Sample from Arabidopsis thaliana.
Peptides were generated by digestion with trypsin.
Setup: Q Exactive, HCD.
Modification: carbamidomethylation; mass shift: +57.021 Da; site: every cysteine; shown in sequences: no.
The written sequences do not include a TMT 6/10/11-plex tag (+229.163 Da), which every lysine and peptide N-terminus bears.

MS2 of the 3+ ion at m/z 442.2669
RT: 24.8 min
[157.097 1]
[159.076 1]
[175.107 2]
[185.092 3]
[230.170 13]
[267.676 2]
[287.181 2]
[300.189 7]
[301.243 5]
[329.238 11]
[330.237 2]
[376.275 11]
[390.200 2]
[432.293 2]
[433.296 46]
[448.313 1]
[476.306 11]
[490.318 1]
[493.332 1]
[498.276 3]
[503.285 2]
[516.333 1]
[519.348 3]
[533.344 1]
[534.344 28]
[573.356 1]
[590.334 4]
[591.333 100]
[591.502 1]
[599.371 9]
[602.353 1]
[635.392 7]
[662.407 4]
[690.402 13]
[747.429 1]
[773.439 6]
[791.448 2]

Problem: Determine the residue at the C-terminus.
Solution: Lysine (K)

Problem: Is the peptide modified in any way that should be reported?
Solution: No modification to report.

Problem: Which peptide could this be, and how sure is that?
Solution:
- VFDVTTGK - 99%

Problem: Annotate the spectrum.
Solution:
* 159.076 = internal TG
* 230.170 = tag ion
* 267.676 = y3++
* 301.243 = a1
* 329.238 = b1
* 376.275 = y1
* 433.296 = y2
* 448.313 = a2
* 476.306 = b2
* 516.333 = y3-H2O
* 534.344 = y3
* 591.333 = b3
* 635.392 = y4
* 662.407 = a4
* 690.402 = b4
* 773.439 = b5-H2O
* 791.448 = b5

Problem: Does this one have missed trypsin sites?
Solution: No.

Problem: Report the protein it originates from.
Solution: Probable steroid-binding protein 3 (MP3, Q9SK39), residues 28 to 35.